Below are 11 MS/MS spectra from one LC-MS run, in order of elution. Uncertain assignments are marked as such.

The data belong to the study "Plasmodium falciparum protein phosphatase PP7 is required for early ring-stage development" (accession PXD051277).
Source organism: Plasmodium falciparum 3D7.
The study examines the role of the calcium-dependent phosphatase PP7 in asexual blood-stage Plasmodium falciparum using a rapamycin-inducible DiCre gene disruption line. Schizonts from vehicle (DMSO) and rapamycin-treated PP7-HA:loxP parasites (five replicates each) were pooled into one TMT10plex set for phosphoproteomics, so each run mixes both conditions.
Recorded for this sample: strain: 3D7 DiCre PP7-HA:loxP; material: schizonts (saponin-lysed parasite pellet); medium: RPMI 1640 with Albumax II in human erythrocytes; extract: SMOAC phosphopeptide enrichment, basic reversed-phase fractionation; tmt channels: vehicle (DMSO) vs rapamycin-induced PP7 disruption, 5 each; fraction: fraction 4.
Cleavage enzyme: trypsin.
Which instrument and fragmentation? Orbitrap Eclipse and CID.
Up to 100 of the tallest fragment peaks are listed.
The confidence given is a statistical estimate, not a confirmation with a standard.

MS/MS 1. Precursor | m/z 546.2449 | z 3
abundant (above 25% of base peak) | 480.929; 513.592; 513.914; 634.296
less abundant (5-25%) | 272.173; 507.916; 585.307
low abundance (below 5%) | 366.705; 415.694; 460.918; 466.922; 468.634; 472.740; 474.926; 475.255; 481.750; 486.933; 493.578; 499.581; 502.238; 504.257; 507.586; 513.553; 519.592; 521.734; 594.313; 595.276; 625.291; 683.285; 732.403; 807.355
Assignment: (tmt)-YRNS(ph)PDRS(ph)PR
Estimated confidence: good
Residues the ladder does not order: Y1-S4, P5-D6, R7-S8, P9-R10
Explained peaks: 272.173 = y2 | 366.705 = b4-H3PO4^2 | 415.694 = b4^2 | 472.740 = b6-H3PO4^2 | 513.592 = prec-H3PO4^3 | 521.734 = b6^2 | 595.276 = y4 | 634.296 = b8-H3PO4^2 | 683.285 = b8^2 | 732.403 = b4-H3PO4 | 807.355 = y6

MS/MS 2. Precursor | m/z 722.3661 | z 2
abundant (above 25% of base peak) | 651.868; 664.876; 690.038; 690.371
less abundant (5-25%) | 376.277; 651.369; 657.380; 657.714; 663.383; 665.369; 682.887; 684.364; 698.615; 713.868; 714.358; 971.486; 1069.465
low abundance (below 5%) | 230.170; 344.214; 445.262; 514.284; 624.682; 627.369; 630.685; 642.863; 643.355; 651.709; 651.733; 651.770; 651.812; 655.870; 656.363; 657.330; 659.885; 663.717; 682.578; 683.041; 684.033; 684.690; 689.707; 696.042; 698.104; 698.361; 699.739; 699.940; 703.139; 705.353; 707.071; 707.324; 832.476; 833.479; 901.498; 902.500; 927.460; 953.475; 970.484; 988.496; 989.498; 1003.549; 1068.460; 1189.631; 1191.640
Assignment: (tmt)-NTS(ph)INNDK(tmt)
Estimated confidence: good
Species: Plasmodium falciparum | Residues the ladder does not order: I4-D7
Explained peaks: 230.170 = cleaved tag | 344.214 = b1 | 376.277 = y1 | 445.262 = b2 | 514.284 = b3-H3PO4 | 627.369 = b4-H3PO4 | 832.476 = y5 | 901.498 = y6-H3PO4 | 970.484 = b7-H3PO4 | 1068.460 = b7

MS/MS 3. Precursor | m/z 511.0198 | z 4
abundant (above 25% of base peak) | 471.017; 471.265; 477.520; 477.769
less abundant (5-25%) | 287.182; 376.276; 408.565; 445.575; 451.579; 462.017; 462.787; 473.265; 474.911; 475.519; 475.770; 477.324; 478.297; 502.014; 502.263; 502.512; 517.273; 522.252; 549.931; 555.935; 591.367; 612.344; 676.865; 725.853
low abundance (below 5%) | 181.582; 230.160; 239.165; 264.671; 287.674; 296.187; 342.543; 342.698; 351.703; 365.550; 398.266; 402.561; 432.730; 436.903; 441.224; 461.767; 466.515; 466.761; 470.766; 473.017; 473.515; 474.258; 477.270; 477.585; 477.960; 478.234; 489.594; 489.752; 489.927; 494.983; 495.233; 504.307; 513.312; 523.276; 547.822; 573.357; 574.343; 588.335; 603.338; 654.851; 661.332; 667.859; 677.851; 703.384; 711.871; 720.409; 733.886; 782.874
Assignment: (tmt)-AK(tmt)HETS(ph)EENTK(tmt)
Estimated confidence: fair
Other contenders: (tmt)-AK(tmt)HET(ph)SEENTK(tmt) [speculative]
These differ only in where the modification sits.
Species: Plasmodium falciparum
Explained peaks under the best match: 230.160 = y2-H2O^2 | 239.165 = y2^2 | 287.182 = y3-H2O^2 | 287.674 = y3-NH3^2 | 296.187 = y3^2 | 342.543 = b5^3 | 351.703 = y4-H2O^2 | 376.276 = y1 | 398.266 = b3^2 | 441.224 = b7^3 | 462.787 = b4^2 | 477.324 = y2 | 504.307 = b5-H2O^2 | 513.312 = b5^2 | 522.252 = b9^3 | 547.822 = b6-H3PO4^2 | 555.935 = b10^3 | 573.357 = y3-H2O | 574.343 = y3-NH3 | 591.367 = y3 | 612.344 = b7-H3PO4^2 | 661.332 = b7^2 | 676.865 = b8-H3PO4^2 | 703.384 = y4-NH3 | 720.409 = y4 | 725.853 = b8^2 | 733.886 = b9-H3PO4^2 | 782.874 = b9^2

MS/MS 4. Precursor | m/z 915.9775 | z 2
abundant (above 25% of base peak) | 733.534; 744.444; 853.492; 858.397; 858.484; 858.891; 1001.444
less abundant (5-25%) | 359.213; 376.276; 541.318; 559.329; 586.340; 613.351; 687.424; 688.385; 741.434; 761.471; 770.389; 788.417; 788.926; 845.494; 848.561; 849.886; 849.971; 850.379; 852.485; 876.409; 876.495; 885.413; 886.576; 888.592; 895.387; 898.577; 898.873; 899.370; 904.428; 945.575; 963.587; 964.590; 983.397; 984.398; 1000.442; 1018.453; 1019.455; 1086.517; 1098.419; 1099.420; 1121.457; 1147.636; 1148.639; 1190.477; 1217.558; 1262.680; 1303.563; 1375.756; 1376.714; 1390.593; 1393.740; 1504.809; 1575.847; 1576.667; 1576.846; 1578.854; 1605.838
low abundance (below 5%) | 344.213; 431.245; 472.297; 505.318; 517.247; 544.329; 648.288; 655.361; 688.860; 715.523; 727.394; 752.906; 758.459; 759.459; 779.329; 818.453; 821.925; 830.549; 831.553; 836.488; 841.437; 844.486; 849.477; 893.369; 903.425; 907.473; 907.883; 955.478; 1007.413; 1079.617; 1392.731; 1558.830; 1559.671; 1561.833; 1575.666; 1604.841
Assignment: (tmt)-ELNS(ph)DDDK(tmt)K(tmt)
Estimated confidence: firm
Species: Plasmodium falciparum | Residues the ladder does not order: S4-D5
Explained peaks: 359.213 = b1 | 376.276 = y1 | 472.297 = b2 | 586.340 = b3 | 655.361 = b4-H3PO4 | 715.523 = y2-H2O | 733.534 = y2 | 770.389 = b5-H3PO4 | 830.549 = y3-H2O | 848.561 = y3 | 885.413 = b6-H3PO4 | 945.575 = y4-H2O | 963.587 = y4 | 964.590 = y4+i | 983.397 = b6 | 984.398 = b6+i | 1000.442 = b7-H3PO4 | 1098.419 = b7 | 1147.636 = y6-H3PO4

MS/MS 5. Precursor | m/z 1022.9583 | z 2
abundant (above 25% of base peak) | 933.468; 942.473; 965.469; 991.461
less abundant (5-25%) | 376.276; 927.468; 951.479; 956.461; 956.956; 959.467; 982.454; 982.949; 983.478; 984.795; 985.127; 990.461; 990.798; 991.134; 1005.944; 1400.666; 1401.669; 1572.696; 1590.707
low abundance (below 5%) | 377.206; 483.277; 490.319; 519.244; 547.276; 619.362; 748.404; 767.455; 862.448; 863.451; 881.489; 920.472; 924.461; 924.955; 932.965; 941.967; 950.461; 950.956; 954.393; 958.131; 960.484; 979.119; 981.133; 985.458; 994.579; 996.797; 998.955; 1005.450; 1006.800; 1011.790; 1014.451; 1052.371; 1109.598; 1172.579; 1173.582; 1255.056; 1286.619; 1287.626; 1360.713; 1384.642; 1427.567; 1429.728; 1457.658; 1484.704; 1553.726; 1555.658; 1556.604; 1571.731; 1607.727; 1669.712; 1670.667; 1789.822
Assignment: (tmt)-M(ox)S(ph)TNNFYNEENK(tmt)
Estimated confidence: tentative
Other contenders: (tmt)-M(ox)ST(ph)NNFYNEENK(tmt) [speculative]
These differ only in where the modification sits.
Species: Plasmodium falciparum
Explained peaks under the best match: 376.276 = y1 | 377.206 = b1 | 490.319 = y2 | 547.276 = b3-H3PO4 | 619.362 = y3 | 748.404 = y4 | 862.448 = y5 | 863.451 = y5+i | 1014.451 = prec-NH3^2 | 1172.579 = y7 | 1286.619 = y8 | 1400.666 = y9

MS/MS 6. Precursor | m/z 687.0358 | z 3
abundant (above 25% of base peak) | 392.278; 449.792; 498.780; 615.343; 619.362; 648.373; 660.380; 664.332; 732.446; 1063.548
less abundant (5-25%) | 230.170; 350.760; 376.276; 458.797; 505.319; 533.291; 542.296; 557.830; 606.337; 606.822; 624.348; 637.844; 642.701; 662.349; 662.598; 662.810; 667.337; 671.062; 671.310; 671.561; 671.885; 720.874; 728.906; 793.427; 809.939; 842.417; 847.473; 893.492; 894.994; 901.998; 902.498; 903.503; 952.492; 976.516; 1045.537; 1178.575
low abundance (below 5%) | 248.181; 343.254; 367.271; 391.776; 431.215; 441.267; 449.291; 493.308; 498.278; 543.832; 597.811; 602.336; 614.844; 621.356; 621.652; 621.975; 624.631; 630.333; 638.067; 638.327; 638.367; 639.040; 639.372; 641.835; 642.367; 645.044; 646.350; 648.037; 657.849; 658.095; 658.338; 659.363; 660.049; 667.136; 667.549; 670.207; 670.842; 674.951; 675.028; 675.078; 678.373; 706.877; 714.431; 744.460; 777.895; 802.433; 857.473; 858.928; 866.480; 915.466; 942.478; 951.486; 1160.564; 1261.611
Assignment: (tmt)-IK(tmt)T(ph)DSEDINEK(tmt)
Estimated confidence: firm
Species: Plasmodium falciparum | Residues the ladder does not order: none
Explained peaks: 230.170 = cleaved tag | 343.254 = b1 | 350.760 = b2^2 | 376.276 = y1 | 392.278 = b3-H3PO4^2 | 441.267 = b3^2 | 449.792 = b4-H3PO4^2 | 493.308 = b5-H3PO4^2 | 498.780 = b4^2 | 505.319 = y2 | 533.291 = b5-H2O^2 | 542.296 = b5^2 | 557.830 = b6-H3PO4^2 | 597.811 = b6-H2O^2 | 602.336 = y3-NH3 | 606.822 = b6^2 | 615.343 = b7-H3PO4^2 | 619.362 = y3 | 664.332 = b7^2 | 671.885 = b8-H3PO4^2 | 714.431 = y4-H2O | 720.874 = b8^2 | 728.906 = b9-H3PO4^2 | 732.446 = y4 | 777.895 = b9^2 | 793.427 = b10-H3PO4^2 | 809.939 = y10-H3PO4^2 | 842.417 = b10^2 | 847.473 = y5 | 858.928 = y10^2 | 976.516 = y6 | 1045.537 = y7-H2O | 1063.548 = y7 | 1160.564 = y8-H2O | 1178.575 = y8 | 1261.611 = y9-H3PO4

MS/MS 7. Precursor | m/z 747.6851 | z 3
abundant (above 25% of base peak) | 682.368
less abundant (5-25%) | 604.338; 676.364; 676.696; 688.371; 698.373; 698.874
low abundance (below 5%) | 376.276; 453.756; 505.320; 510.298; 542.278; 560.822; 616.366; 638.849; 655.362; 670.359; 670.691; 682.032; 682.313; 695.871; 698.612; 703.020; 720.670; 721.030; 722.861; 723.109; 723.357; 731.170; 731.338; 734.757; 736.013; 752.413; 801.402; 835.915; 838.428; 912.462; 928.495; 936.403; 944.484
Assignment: (tmt)-ENS(ph)INS(ph)STLMNREK(tmt)
Estimated confidence: good
Residues the ladder does not order: E1-S3, I4-S6, M10-R12
Explained peaks: 376.276 = y1 | 453.756 = y5^2 | 505.320 = y2 | 510.298 = y6^2 | 542.278 = b3-H3PO4 | 560.822 = y7^2 | 604.338 = y8^2 | 638.849 = y9-H3PO4^2 | 655.362 = b4-H3PO4 | 695.871 = y10-H3PO4^2 | 752.413 = y11-H3PO4^2 | 801.402 = y11^2 | 835.915 = y12-H3PO4^2 | 936.403 = b6-H3PO4

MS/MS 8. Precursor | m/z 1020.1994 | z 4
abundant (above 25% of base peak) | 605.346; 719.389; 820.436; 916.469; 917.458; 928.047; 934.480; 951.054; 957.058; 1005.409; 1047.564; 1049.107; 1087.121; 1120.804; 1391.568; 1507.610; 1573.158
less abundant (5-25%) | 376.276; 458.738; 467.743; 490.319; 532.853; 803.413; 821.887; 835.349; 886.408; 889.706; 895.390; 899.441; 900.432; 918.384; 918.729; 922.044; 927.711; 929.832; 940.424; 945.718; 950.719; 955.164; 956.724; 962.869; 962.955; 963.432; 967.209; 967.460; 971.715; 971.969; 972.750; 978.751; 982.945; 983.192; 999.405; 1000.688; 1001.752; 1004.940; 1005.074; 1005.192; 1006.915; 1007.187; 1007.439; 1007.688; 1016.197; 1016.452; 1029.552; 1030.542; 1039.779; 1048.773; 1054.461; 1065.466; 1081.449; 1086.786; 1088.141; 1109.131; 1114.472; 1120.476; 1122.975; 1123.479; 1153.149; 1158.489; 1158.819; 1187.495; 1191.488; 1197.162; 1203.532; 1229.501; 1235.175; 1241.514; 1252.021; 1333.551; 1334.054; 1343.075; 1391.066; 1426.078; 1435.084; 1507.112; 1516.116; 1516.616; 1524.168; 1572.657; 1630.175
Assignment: (tmt)-K(tmt)IHVQS(ph)S(ph)EDENEDDEEYDSYINTNDNK(tmt)
Estimated confidence: firm
Species: Plasmodium falciparum | Residues the ladder does not order: K1-Q5, S6-D9, N11-D13
Explained peaks: 376.276 = y1 | 458.738 = y6-H2O^2 | 467.743 = y6^2 | 490.319 = y2 | 532.853 = b5^2 | 605.346 = y3 | 719.389 = y4 | 803.413 = y5-NH3 | 820.436 = y5 | 821.887 = b9^2 | 886.408 = b10^2 | 916.469 = y6-H2O | 917.458 = y6-NH3 | 927.711 = b18^3 | 928.047 = b18^3+i | 934.480 = y6 | 956.724 = b19^3 | 957.058 = b19^3+i | 1029.552 = y7-H2O | 1030.542 = y7-NH3 | 1047.564 = y7 | 1048.773 = b21^3 | 1049.107 = b21^3+i | 1065.466 = b13^2 | 1086.786 = b22^3 | 1114.472 = b14-NH3^2 | 1120.476 = b23^3 | 1122.975 = b14^2 | 1123.479 = b14^2+i | 1158.489 = b24^3 | 1158.819 = b24^3+i | 1187.495 = b15^2 | 1252.021 = b16^2 | 1333.551 = b17^2 | 1334.054 = b17^2+i | 1391.066 = b18^2 | 1391.568 = b18^2+i | 1426.078 = b19-NH3^2 | 1507.112 = b20-H2O^2 | 1507.610 = b20-NH3^2 | 1516.116 = b20^2 | 1516.616 = b20^2+i | 1572.657 = b21^2 | 1573.158 = b21^2+i

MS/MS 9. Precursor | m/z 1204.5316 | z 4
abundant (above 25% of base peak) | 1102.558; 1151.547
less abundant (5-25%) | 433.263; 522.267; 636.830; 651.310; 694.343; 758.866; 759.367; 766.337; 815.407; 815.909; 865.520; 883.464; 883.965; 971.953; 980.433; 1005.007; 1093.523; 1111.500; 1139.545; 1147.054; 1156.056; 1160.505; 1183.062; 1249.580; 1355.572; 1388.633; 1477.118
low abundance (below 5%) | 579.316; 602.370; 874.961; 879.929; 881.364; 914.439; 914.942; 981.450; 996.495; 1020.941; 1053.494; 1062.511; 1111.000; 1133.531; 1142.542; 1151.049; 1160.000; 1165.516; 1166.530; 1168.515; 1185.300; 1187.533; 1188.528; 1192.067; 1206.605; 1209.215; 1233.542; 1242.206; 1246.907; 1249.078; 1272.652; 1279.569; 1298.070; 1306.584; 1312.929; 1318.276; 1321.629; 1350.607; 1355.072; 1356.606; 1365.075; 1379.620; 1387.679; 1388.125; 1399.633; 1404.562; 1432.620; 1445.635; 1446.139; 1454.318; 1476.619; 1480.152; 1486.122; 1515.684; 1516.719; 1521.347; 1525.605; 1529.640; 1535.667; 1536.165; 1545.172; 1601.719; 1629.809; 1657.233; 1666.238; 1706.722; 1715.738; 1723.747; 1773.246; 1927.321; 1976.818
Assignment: (tmt)-K(tmt)YDYEDDEIES(ph)DYDDEEDQDSK(tmt)DIIVDDEYPSR
Estimated confidence: firm
Species: Plasmodium falciparum | Residues the ladder does not order: K1-D3, Y4-E5, D15-E17, Q19-D20, S21-K22, Y30-R33
Explained peaks: 433.263 = b3^2 | 522.267 = y4 | 579.316 = b5^2 | 636.830 = b6^2 | 651.310 = y5 | 694.343 = b7^2 | 758.866 = b8^2 | 759.367 = b8^2+i | 766.337 = y6 | 815.407 = b9^2 | 815.909 = b9^2+i | 865.520 = b3 | 879.929 = b10^2 | 881.364 = y7 | 883.464 = y13^2 | 883.965 = y13^2+i | 914.439 = b11-H3PO4^2 | 914.942 = b11-H3PO4^2+i | 971.953 = b12-H3PO4^2 | 980.433 = y8 | 996.495 = y15-NH3^2 | 1005.007 = y15^2 | 1020.941 = b12^2 | 1053.494 = b13-H3PO4^2 | 1062.511 = y16^2 | 1093.523 = y9 | 1111.000 = b14-H3PO4^2 | 1111.500 = b14-H3PO4^2+i | 1168.515 = b15-H3PO4^2 | 1206.605 = y10 | 1249.078 = y19^2 | 1249.580 = y19^2+i | 1272.652 = b6 | 1298.070 = y20-NH3^2 | 1306.584 = y20^2 | 1321.629 = y11 | 1350.607 = b27^3 | 1355.072 = b18-H3PO4^2 | 1355.572 = b18-H3PO4^2+i | 1379.620 = y21-NH3^2 | 1387.679 = b7 | 1388.125 = y21^2 | 1388.633 = y21^2+i | 1445.635 = y22^2 | 1446.139 = y22^2+i | 1476.619 = b20-H3PO4^2 | 1477.118 = b20-H3PO4^2+i | 1480.152 = y23-H3PO4^2 | 1516.719 = b8 | 1525.605 = b20^2 | 1629.809 = b9

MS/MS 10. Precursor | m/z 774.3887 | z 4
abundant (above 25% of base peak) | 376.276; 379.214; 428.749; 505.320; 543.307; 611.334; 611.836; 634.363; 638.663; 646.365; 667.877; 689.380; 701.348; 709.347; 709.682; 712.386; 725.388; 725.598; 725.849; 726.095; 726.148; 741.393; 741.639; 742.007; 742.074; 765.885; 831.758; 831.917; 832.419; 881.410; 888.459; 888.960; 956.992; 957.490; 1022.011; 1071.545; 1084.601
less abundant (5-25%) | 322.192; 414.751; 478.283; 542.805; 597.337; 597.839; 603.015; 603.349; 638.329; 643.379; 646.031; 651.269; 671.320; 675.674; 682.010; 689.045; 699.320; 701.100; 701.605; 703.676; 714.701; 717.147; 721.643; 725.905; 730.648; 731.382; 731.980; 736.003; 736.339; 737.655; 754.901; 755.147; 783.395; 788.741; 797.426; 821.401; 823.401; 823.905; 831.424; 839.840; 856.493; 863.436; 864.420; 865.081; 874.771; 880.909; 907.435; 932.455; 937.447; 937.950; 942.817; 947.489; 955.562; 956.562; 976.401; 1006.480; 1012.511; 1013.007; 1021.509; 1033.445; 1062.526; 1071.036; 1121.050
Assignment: (tmt)-YIHNVVEHLDK(tmt)EES(ph)DNEEK(tmt)
Estimated confidence: firm
Species: Plasmodium falciparum | Residues the ladder does not order: Y1-H3, D15-N16
Explained peaks: 322.192 = b3^2 | 376.276 = y1 | 379.214 = b4^2 | 428.749 = b5^2 | 478.283 = b6^2 | 505.320 = y2 | 542.805 = b7^2 | 543.307 = b7^2+i | 603.015 = b11^3 | 611.334 = b8^2 | 611.836 = b8^2+i | 634.363 = y3 | 643.379 = b3 | 646.031 = b12^3 | 646.365 = b12^3+i | 667.877 = b9^2 | 689.045 = b13^3 | 725.388 = b10^2 | 731.382 = y4-NH3 | 831.917 = y10-H3PO4^2 | 856.493 = b5 | 863.436 = y5 | 880.909 = y10^2 | 881.410 = y10^2+i | 888.459 = y11-H3PO4^2 | 888.960 = y11-H3PO4^2+i | 932.455 = y6-H3PO4 | 937.447 = y11^2 | 937.950 = y11^2+i | 955.562 = b6 | 956.992 = y12-H3PO4^2 | 957.490 = y12-H3PO4^2+i | 1021.509 = y13-H3PO4^2 | 1071.036 = y14-H3PO4^2 | 1084.601 = b7

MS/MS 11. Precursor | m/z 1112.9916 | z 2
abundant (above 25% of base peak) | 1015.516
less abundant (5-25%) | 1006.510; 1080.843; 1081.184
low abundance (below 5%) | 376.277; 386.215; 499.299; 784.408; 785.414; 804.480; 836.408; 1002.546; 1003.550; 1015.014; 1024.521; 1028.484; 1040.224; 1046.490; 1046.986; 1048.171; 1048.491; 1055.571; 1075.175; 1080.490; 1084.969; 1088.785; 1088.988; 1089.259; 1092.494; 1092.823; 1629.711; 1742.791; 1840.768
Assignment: (tmt)-ISFNLS(ph)ESES(ph)NELPNR
Estimated confidence: tentative
Other contenders: (tmt)-ISFNLS(ph)ES(ph)ESNELPNR [speculative]; (tmt)-ISFNLSES(ph)ES(ph)NELPNR [speculative]
These differ only in where the modification sits.
Species: Plasmodium falciparum
Explained peaks under the best match: 386.215 = y3 | 499.299 = y4 | 804.480 = b5 | 1002.546 = b7-H3PO4 | 1003.550 = b7-H3PO4+i